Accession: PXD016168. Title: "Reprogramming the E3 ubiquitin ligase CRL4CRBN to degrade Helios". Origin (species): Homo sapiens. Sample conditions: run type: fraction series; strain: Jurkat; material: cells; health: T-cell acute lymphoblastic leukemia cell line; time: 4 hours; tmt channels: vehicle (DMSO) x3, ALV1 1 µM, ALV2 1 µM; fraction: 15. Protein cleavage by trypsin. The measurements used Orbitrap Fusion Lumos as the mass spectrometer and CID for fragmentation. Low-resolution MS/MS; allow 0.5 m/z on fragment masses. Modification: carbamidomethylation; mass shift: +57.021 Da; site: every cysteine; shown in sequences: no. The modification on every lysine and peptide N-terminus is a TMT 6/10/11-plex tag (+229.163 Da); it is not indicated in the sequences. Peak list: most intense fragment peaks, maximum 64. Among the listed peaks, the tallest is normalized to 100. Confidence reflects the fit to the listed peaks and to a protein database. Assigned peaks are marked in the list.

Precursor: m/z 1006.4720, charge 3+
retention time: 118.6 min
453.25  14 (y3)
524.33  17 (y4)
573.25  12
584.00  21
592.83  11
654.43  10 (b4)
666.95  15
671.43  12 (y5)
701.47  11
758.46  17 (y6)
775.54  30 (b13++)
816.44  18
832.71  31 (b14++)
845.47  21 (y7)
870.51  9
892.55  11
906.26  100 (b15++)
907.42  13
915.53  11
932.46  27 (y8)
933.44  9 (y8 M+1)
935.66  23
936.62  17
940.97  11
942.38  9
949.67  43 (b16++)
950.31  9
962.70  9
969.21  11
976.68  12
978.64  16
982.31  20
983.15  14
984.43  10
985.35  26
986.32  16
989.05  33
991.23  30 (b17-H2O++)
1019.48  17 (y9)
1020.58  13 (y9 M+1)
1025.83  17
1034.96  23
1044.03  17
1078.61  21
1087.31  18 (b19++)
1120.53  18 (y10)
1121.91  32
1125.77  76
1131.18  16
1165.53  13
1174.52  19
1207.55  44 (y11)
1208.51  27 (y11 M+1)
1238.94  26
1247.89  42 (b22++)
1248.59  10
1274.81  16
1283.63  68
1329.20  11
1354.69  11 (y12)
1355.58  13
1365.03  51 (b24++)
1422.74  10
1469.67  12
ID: SHTVTTTASSFAENFSTSSSSFAYDR [99%]
Mods: only the fixed ones | Monoisotopic mass: 3016.3889 Da | Precursor mass error: +1.7 ppm | Bonds covered: 13 of 25 | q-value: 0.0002 | Protein: CKLF-like MARVEL transmembrane domain-containing protein 8 (CMTM8, Q8IZV2) | Position in protein: 9-34 | Observed mass: 3016.394 Da